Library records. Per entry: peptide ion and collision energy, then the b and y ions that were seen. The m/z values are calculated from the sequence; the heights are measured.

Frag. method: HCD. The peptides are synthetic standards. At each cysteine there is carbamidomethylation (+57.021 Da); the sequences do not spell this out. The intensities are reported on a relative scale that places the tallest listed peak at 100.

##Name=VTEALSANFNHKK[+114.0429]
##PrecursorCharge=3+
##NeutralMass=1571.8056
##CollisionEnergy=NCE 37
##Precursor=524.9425
# mass/charge,Intensity,ion
131.0815,11.00,y(1)++
201.1234,62.99,b(2)
261.1557,56.98,y(1)
389.2507,58.98,y(2)
451.2356,21.00,y(6)++
486.7541,25.00,y(7)++
526.3096,58.98,y(3)
530.2701,85.01,y(8)++
586.8122,33.01,y(9)++
622.3307,33.01,y(10)++
640.3525,43.99,y(4)
686.8521,15.00,y(11)++
737.3759,16.00,y(12)++
787.4210,30.00,y(5)
901.4639,50.00,y(6)
972.5010,48.00,y(7)
1059.5330,100.00,y(8)
1243.6542,8.00,y(10)
//

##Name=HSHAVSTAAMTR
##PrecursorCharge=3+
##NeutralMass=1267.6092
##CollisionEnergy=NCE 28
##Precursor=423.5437
# mass/charge,Intensity,ion
175.1190,18.01,y(1)
181.5822,17.00,b(3)++
217.1008,41.99,b(4)++
225.0982,13.00,b(2)
266.6350,41.99,b(5)++
276.1666,13.00,y(2)
310.1510,22.00,b(6)++
360.6748,10.00,b(7)++
362.1571,38.99,b(3)
396.1934,4.00,b(8)++
407.2071,42.99,y(3)
433.1942,83.98,b(4)
478.2442,100.00,y(4)
532.2626,23.00,b(5)
549.2814,83.98,y(5)
619.2947,3.00,b(6)
650.3290,45.00,y(6)
720.3423,3.00,b(7)
737.3610,100.00,y(7)
836.4294,3.00,y(8)
//

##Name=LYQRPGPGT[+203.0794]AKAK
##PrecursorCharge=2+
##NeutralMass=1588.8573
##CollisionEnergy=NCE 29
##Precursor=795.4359
# mass/charge,Intensity,ion
218.1499,87.99,y(2)
346.2449,20.00,y(3)
417.2820,25.00,y(4)
561.3143,100.00,b(4)
722.3832,79.98,b(12)++
1029.5575,34.01,y(9)
1372.7219,32.01,b(11)
//